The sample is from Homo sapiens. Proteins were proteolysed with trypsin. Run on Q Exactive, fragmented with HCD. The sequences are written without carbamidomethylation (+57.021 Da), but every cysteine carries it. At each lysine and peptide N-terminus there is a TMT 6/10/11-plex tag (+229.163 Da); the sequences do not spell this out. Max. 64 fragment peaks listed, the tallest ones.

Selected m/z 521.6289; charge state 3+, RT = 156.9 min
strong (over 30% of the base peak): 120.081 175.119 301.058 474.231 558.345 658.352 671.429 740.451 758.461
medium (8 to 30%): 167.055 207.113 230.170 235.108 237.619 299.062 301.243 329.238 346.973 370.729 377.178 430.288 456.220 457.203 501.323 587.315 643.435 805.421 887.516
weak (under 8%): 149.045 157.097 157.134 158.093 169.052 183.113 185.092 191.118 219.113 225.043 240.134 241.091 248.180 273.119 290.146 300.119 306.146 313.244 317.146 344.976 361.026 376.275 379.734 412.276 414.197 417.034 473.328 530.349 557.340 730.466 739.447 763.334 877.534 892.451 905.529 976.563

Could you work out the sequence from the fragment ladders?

Precursor: m/z 521.6289; charge: 3+; neutral mass: 1561.865 Da.

y-ion series, C-terminus onward, starting at 19.018 (water plus a proton):
y1 175.119: +156.101 = R
y2 290.146: +115.027 = D
y3 377.178: +87.032 = S
y4 474.231: +97.053 = P
y5 587.315: +113.084 = L/I
y6 658.352: +71.037 = A
y7 805.421: +147.069 = F
y8 892.451: +87.030 = S
The last y ion falls 670.42 short of MH+, which corresponds to a gap of unknown composition

b ladder from the N-terminus, baseline proton = 1.007:
b1 329.238: +328.231 = V with the terminal +229.16
b2 430.288: +101.050 = T
b3 501.323: +71.035 = A
b4 558.345: +57.022 = G
b5 671.429: +113.084 = L/I
b6 758.461: +87.032 = S
b7 905.529: +147.068 = F
b8 976.563: +71.034 = A

The matching peptide is VTAGISFAIPSDR; 1561.867 Da is its calculated mass. Note that the steps do not separate L from I.

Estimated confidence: confident, 99%
Peak annotations: 120.08 immonium F, 157.10 internal PS-CO, 158.09 y1-NH3, 175.12 y1, 185.09 internal PS, 191.12 internal FA-CO, 207.11 internal SF-CO, 219.11 internal FA, 230.17 intact tag, 235.11 internal SF, 237.62 y4^2, 273.12 y2-NH3, 290.15 y2, 300.12 internal PSD, 301.24 a1, 306.15 internal SFA, 329.24 b1, 377.18 y3, 412.28 b2-H2O, 430.29 b2, 456.22 y4-H2O, 457.20 y4-NH3, 473.33 a3, 474.23 y4, 501.32 b3, 530.35 a4, 558.35 b4, 587.32 y5, 643.44 a5, 658.35 y6, 671.43 b5, 730.47 a6, 740.45 b6-H2O, 758.46 b6, 805.42 y7, 877.53 a7, 887.52 b7-H2O, 892.45 y8, 905.53 b7, 976.56 b8